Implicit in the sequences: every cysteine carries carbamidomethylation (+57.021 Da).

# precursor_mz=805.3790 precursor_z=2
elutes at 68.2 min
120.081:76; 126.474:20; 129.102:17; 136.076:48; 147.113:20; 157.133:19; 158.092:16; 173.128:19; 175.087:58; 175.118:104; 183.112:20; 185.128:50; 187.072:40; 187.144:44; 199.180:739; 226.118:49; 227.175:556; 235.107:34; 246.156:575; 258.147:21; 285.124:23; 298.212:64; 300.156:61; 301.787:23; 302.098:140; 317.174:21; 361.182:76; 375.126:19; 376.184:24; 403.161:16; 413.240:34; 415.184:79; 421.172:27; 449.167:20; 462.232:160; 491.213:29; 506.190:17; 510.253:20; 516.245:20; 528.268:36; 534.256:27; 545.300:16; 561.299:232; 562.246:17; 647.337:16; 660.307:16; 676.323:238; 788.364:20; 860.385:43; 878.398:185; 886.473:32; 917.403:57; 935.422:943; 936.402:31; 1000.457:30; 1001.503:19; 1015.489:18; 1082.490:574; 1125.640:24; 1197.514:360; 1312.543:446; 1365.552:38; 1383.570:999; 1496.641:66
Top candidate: ILADDFGW[Oxidation]DVTDAR
Confidence in the match: 0.90
Molecular formula: C71H104N18O25
Share of listed intensity explained: 88%
Bonds covered: 12 of 13
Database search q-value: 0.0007
Protein: Elongation factor 2 (SMACR_00852, A0A8S9A7J5)
Protein positions: 619-632
Protein's organism: Sordaria macrospora
Measured neutral mass: 1608.743 Da
Order not fixed by the main ion series: none
Labelled peaks: 120.081 immonium F, 157.133 LA-CO internal, 158.092 y1-NH3, 175.118 y1, 185.128 LA internal, 187.072 AD internal, 199.180 a2, 227.175 b2, 246.156 y2, 298.212 b3, 300.156 LAD internal, 302.098 ADD internal, 361.182 y3, 375.126 GW[Oxidation]D internal, 413.240 b4, 415.184 LADD internal, 449.167 ADDF internal, 462.232 y4, 510.253 b5-H2O, 528.268 b5, 561.299 y5, 676.323 y6, 860.385 y7-H2O, 878.398 y7, 917.403 y8-H2O, 935.422 y8, 1082.490 y9, 1197.514 y10, 1312.543 y11, 1383.570 y12

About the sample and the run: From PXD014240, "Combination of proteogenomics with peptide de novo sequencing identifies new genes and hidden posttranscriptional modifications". In terms of species, the sample is from Sordaria macrospora. Recorded for this sample: strain: R19027 (wild type); genotype: wild type; genome: PRJNA391581; material: mycelium; time: 7 days; medium: BMM liquid medium; method: trypsin digestion, pH 8. The digesting enzyme was trypsin.